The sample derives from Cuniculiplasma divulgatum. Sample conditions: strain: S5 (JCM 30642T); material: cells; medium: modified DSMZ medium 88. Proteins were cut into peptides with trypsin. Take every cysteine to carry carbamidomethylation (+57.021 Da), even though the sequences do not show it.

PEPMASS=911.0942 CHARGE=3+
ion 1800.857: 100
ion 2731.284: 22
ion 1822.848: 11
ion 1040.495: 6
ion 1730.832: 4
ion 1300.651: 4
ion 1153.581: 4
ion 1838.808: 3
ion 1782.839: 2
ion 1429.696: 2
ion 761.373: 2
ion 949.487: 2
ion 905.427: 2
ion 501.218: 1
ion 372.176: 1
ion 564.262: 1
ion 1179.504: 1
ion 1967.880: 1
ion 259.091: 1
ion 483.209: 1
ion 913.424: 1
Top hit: IVLASGDVEECIYDSMNALNYAQR - 60%; or another sequence or form - 40%
Precursor neutral mass: 2730.261 Da
Assigned peaks: 905.427 = p-NH3+++, 949.487 = y8, 1967.880 = b18, 2731.284 = p